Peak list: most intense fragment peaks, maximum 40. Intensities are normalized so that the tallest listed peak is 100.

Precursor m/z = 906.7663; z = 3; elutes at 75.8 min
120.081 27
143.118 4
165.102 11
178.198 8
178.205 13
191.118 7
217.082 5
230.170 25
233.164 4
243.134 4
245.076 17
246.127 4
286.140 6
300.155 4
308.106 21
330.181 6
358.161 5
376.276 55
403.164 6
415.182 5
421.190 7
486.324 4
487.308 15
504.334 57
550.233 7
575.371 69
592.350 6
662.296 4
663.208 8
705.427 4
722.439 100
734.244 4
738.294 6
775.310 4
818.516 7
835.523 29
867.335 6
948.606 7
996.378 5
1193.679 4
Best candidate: FC[+57.0215]LEGMEESGSEGLDELIFAQK[+229.1629] - 99%
Mods: carbamidomethylation on C2 and a TMT 6/10/11-plex tag on K22; Calculated monoisotopic mass: 2717.2767 Da; Cleavages seen: 12 of 21; Protein's organism: Mus musculus; Residues the ladder does not order: F1-C2, G5-M6, S9-E16
Fragment matches: 376.276 [y1]; 504.334 [y2]; 575.371 [y3]; 722.439 [y4]; 835.523 [y5]; 948.606 [y6]; 308.106 [b2]; 421.190 [b3]; 550.233 [b4]; 738.294 [b6]; 867.335 [b7]; 996.378 [b8]; 486.324 [y2-H2O]; 487.308 [y2-NH3]; 217.082 [internal ES]; 243.134 [internal LE]; 245.076 [internal DE]; 286.140 [internal GLD]; 300.155 [internal LEG]; 358.161 [internal LDE]; 403.164 [internal C[+57.0215]LE]; 415.182 [internal EGLD]; 120.081 [imm. F]; 230.170 [whole tag]

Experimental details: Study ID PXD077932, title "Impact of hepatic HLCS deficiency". Source organism: Mus musculus. Conditions of this sample: run type: fraction series; material: liver; genotype: Hlcs floxed; time: 24 h fasted; tmt mix: eGFP-injected control and iCre-injected Hlcs liver knockout; fraction: 16. Enzyme used for proteolysis: trypsin. MS2 spectra: HCD, acquired on Orbitrap Fusion Lumos.